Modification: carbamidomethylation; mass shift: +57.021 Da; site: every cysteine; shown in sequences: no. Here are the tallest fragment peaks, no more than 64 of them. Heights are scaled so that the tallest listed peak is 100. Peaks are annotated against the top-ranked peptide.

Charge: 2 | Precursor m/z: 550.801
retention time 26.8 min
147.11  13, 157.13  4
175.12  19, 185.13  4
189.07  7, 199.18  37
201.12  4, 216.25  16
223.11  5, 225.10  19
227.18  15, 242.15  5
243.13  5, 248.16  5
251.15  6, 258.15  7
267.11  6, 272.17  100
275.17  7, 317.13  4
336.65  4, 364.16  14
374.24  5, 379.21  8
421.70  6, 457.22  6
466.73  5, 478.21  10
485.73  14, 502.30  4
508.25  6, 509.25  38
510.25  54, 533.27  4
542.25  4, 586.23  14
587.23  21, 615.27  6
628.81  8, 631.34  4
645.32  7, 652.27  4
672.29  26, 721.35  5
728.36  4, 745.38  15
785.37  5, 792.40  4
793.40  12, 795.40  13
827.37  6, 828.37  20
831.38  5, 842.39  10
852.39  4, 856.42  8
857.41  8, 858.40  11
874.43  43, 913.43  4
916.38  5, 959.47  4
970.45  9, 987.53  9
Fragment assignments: 147.11 (y1 +K); 275.17 (y2 +Q); 374.24 (y3 +V); 502.30 (y4 +Q); 631.34 (y5 +E); 745.38 (y6 +N); 874.43 (y7 +E); 227.18 (b2 +LL); 258.15 (y2-NH3); 728.36 (y6-NH3); 856.42 (y7-H2O); 857.41 (y7-NH3); 199.18 (a2)
Shortlist:
  LLENEQVQK | 0.99
Formula: C47H81N13O17
Monoisotopic mass: 1099.5873 Da
Matched intensity: 22%
Bond coverage: 7 of 8
Source protein: GRIP and coiled-coil domain containing 2 (GCC2, E1BB16)
Position in protein: 742-750

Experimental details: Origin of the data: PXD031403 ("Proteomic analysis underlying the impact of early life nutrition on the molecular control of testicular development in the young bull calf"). The sample material stems from Bos taurus. Cleavage enzyme: trypsin. Setup: Q Exactive, HCD.